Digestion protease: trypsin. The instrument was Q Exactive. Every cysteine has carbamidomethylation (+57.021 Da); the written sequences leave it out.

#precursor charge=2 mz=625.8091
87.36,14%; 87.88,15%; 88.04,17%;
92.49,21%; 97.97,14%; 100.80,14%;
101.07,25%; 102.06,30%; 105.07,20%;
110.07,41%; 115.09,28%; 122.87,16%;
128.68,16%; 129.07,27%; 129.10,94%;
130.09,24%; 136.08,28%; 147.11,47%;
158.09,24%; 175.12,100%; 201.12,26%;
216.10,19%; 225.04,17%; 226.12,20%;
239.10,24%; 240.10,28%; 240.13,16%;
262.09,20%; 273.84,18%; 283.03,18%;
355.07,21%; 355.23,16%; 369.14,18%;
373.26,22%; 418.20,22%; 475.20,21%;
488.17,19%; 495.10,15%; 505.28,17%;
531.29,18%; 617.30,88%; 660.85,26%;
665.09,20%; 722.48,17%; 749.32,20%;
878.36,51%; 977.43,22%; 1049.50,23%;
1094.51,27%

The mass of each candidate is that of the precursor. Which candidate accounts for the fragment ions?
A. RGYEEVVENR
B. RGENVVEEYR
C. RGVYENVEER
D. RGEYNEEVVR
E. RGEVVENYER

Best fit: D
Matched b and y ions: 3 for A, 2 for B, 2 for C, 6 for D and 2 for E.

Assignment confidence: confident
Fragment ions:
mz,ion
175.12,y1
617.30,precursor-NH3 2+
878.36,b7
102.06,Imm-E
136.08,Imm-Y
1094.51,y9
158.09,y1-NH3
373.26,y3
977.43,b8
749.32,b6